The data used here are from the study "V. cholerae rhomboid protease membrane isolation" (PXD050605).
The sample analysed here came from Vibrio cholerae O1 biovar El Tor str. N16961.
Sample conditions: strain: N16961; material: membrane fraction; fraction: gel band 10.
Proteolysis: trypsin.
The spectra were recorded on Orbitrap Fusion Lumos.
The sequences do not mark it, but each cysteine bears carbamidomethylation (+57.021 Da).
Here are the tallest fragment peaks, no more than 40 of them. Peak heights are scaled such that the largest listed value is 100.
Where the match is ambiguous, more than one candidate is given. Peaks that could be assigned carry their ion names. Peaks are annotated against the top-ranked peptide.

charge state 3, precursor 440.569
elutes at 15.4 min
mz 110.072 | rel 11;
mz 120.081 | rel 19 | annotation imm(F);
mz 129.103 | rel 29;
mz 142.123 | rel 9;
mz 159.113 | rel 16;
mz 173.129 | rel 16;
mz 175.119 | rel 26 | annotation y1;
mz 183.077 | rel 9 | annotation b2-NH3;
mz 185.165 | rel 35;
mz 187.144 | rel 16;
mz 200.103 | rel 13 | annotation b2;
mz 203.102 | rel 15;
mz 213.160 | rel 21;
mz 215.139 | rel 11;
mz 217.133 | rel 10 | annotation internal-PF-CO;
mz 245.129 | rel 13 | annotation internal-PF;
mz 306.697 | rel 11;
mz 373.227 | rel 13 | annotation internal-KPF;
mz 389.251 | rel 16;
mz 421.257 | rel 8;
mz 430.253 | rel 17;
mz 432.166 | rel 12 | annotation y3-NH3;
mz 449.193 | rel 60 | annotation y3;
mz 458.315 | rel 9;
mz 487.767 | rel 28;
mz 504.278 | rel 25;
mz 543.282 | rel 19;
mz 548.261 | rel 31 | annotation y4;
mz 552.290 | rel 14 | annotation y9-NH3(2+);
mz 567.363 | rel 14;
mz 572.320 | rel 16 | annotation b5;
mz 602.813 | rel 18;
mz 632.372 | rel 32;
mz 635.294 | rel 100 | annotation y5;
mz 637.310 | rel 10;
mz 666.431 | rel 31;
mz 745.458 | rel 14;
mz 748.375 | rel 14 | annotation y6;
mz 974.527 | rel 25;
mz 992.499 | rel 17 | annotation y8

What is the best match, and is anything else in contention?
AQKPFISVNCR
Certainty: 0.99
Also possible: n/a
Probably co-isolated: LTEDNIKDTLR (3+), giving 215.139 b2, 389.251 y3, 504.278 y4, 632.372 y5, 745.458 y6, 974.527 y8